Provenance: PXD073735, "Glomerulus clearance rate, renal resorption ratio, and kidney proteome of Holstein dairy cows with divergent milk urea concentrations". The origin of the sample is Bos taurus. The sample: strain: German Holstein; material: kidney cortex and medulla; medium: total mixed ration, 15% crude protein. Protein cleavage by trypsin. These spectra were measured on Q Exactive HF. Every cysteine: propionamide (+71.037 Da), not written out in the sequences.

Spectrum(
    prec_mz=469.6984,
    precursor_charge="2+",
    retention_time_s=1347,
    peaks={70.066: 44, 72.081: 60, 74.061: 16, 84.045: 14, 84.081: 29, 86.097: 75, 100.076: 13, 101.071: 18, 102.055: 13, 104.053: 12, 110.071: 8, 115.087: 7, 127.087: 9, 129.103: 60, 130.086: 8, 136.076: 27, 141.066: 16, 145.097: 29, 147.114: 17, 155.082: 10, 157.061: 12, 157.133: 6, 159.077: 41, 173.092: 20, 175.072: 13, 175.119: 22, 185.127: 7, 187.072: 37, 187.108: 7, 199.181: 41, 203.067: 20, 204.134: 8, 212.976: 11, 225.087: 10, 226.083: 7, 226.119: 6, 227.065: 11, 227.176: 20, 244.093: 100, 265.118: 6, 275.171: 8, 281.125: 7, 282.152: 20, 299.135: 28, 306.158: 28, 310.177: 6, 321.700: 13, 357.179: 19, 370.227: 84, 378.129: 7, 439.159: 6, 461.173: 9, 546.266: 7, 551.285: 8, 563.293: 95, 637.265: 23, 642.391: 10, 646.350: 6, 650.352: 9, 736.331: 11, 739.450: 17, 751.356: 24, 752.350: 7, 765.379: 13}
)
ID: SDVTDDMR
Conf.: uncertain, 50%
Alternatives: something unlisted (uncertain, 50%)
Measured neutral mass: 937.382 Da
Ion assignments:
y1: 175.119
y2: 306.158
y5: 637.265
y6: 736.331
b2: 203.067
a2: 175.072
imm. V: 72.081
imm. T: 74.061
imm. M: 104.053